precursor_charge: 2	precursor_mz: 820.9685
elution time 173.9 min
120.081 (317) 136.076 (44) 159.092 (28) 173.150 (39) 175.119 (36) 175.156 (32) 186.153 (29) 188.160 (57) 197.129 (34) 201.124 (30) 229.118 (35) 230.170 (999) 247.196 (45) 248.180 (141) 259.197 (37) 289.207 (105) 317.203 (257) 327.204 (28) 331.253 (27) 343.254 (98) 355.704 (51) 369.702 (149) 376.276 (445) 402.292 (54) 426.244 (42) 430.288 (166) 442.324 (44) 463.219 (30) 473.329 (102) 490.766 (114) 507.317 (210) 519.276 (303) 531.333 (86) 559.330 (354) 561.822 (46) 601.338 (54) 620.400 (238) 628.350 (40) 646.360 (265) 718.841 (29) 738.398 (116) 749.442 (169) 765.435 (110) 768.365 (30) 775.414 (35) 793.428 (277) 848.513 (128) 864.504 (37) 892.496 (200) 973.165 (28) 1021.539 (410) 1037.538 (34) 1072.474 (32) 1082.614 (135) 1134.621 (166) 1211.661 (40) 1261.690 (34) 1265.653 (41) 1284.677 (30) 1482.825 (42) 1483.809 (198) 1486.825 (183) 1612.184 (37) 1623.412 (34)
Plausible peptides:
  [TMT6plex]-SLESFVELMK[TMT6plex] (confidence 99%)
Calculated monoisotopic mass: 1639.9261 Da
Share of listed intensity explained: 69%
Measured neutral mass: 1639.922 Da
Residues whose order the peaks leave open: none
Labelled peaks:
* 120.081 = imm(F)
* 201.124 = internal VE-CO
* 229.118 = internal VE
* 230.170 = whole tag
* 289.207 = a1
* 317.203 = b1
* 376.276 = y1
* 402.292 = a2
* 430.288 = b2
* 463.219 = internal ESFV
* 507.317 = y2
* 531.333 = a3
* 559.330 = b3
* 620.400 = y3
* 628.350 = b4-H2O
* 646.360 = b4
* 749.442 = y4
* 765.435 = a5
* 775.414 = b5-H2O
* 793.428 = b5
* 848.513 = y5
* 864.504 = a6
* 892.496 = b6
* 1021.539 = b7
* 1082.614 = y7
* 1134.621 = b8
* 1211.661 = y8
* 1265.653 = b9

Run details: Organism of origin: Homo sapiens. Sample details: material: lung tissue; clinical group: never-smoker lung adenocarcinoma without EGFR or ALK alteration; extract: tryptic peptides, high-pH reversed-phase fraction, global proteome; fraction: 16. Digestion was done with trypsin. Mass spectrometer Q Exactive, fragmentation HCD.